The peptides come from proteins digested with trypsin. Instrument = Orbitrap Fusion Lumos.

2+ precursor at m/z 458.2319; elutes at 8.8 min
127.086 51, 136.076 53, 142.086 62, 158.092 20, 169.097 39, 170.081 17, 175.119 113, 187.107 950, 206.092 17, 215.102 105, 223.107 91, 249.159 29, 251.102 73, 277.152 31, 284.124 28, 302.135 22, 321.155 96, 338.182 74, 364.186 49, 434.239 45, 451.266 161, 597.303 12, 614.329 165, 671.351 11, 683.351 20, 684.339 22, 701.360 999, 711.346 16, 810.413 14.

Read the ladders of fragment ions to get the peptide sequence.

A neutral mass of 914.449 Da follows from the precursor at m/z 458.2319 with charge 2+.

With water plus a proton (19.018) as the starting point, the y ladder from the C-terminus reads:
y1 175.119: +156.101 = R
y2 338.182: +163.063 = Y
y3 451.266: +113.084 = L/I
y4 614.329: +163.063 = Y
y5 701.360: +87.031 = S
Last y ion to whole peptide (MH+): 214.10 = maybe D + V; order not shown

b series | from N-terminus | start H+ (1.007):
b2 215.102: +214.095 = maybe D + V; order not shown
b3 302.135: +87.033 = S

That gives <gap 214.095>SYLYR; these steps do not settle the rest. Mass does not tell L from I, so L stands for either.

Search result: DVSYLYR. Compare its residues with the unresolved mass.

214.095 Da is DV, whose residues add up to 214.095.
Whole peptide: calculated 914.450 Da, measured 914.449.

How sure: almost certain
Assignments: y5 = 701.360, a2 = 187.107, y4 = 614.329, y3 = 451.266, y1 = 175.119, b2 = 215.102, y2-NH3 = 321.155, internal SY-CO = 223.107, y2 = 338.182, internal SY = 251.102, Y immonium = 136.076, internal SYL = 364.186, y3-NH3 = 434.239, internal YL = 277.152, internal YL-CO = 249.159, b3-H2O = 284.124, y5-NH3 = 684.339, b3 = 302.135, y1-NH3 = 158.092, y5-H2O = 683.351, y4-NH3 = 597.303